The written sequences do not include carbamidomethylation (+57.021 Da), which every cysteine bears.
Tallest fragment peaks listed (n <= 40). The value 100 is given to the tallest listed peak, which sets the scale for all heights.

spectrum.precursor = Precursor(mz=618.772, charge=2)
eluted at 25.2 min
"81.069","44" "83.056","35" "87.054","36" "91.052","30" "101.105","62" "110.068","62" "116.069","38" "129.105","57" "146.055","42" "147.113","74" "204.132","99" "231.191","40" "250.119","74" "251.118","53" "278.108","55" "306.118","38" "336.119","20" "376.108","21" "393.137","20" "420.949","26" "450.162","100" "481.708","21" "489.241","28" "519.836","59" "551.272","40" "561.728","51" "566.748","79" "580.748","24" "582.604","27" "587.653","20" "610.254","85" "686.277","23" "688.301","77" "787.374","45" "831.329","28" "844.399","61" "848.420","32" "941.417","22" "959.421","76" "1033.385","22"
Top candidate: NYDGVHDMTGK
Probability correct: 99%
Formula: C51H77N15O19S
Backbone bonds with an ion: 7 of 10
Species: Haloferax mediterranei
Fragment ions:
| m/z | ion |
|---|---|
| 147.113 | y1 |
| 204.132 | y2 |
| 688.301 | y6 |
| 787.374 | y7 |
| 844.399 | y8 |
| 959.421 | y9 |
| 278.108 | b2 |
| 393.137 | b3 |
| 450.162 | b4 |
| 686.277 | b6 |
| 1033.385 | b9 |
| 941.417 | y9-H2O |
| 376.108 | b3-NH3 |
| 87.054 | a1 |
| 250.119 | a2 |
| 610.254 | precursor-NH3++ |
| 336.119 | int YDG |
| 101.105 | imm K |
| 110.068 | imm H |

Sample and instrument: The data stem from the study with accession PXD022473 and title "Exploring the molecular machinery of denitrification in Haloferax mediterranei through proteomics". This sample is of Haloferax mediterranei ATCC 33500 origin. Recorded for this sample: strain: R-4 (ATCC 33500); material: membrane fraction (detergent micelles); genotype: wild type; treatment: anaerobic with 50 mM nitrate (denitrifying); time: 6 days anaerobic incubation; medium: 20% salt water with 0.5% yeast extract; extract: Triton X-100 solubilised membrane proteins; method: reversed-phase peptide LC, positive ESI QTOF, Auto MS/MS. Protein cleavage by trypsin. Ions fragmented via CID.